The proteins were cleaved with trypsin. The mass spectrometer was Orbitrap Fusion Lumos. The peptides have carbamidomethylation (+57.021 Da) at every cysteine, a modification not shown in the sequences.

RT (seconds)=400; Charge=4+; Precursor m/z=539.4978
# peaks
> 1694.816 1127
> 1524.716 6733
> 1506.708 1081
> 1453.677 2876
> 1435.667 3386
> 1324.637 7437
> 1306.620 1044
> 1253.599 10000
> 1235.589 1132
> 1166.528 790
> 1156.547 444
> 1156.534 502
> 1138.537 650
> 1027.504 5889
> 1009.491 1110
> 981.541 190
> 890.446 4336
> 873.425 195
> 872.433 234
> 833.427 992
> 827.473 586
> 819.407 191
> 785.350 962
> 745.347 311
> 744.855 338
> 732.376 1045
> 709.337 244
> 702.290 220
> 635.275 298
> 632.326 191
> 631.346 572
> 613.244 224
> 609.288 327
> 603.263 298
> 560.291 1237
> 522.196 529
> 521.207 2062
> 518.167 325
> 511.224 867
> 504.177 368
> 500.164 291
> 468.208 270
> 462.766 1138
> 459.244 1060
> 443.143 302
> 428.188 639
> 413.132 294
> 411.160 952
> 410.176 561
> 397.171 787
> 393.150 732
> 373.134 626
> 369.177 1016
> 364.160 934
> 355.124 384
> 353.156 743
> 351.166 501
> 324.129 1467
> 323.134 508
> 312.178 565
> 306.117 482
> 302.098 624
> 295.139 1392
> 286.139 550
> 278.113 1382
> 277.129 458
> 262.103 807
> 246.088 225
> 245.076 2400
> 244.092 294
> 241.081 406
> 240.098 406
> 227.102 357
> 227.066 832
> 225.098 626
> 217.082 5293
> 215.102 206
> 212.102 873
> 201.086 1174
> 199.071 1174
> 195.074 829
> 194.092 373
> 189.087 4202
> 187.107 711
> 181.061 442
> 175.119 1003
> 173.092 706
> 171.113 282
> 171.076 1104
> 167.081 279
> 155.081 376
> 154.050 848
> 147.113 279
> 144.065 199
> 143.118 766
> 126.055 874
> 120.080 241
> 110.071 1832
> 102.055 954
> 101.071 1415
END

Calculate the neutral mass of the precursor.
2153.962 Da; that is (m/z − 1.00728) times 4.

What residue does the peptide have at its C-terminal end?
The residue is arginine (R).

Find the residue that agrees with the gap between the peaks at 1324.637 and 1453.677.
The spacing comes out at 129.040. That corresponds to glutamate (E), residue mass 129.043.

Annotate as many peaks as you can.
- y1 +R, 175.12
- y2 +H, 312.18
- y3 +F, 459.24
- y4 +T, 560.29
- y6 +TA, 732.38
- y7 +T, 833.43
- y8 +G, 890.45
- y9 +H, 1027.50
- y10 +E, 1156.55
- y11 +P, 1253.60
- y12 +A, 1324.64
- y13 +E, 1453.68
- y14 +A, 1524.72
- y15^2 +L, 819.41
- y16 +G, 1694.82
- b2 +SE, 217.08
- b5 +EDG, 518.17
- b7 +LA, 702.29
- y8-18, 872.43
- y8-17, 873.43
- y9-18, 1009.49
- y10-18, 1138.54
- y11-18, 1235.59
- y12-18, 1306.62
- y13-18, 1435.67
- y14-18, 1506.71
- b2-18, 199.07
- b4-18, 443.14
- b5-18, 500.16
- b6-18, 613.24
- a2, 189.09
- internal GL-28, 143.12
- internal TA-18, 155.08
- internal GL, 171.11
- internal TA, 173.09
- internal AE, 201.09
- internal ED-18, 227.07
- internal PE, 227.10
- internal ED, 245.08
- internal DGL, 286.14
- internal EDG, 302.10
- internal EHG-18, 306.12
- internal EHG, 324.13
- internal PEH, 364.16
- internal AEAP, 369.18
- immonium E, 102.06
- immonium H, 110.07
- immonium F, 120.08

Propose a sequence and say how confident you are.
SEEDGLAEAPEHGTTATFHR
Estimated probability: 99%
Not ruled out: none

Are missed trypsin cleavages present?
Count: 0.

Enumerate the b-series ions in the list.
b2, b5 and b7.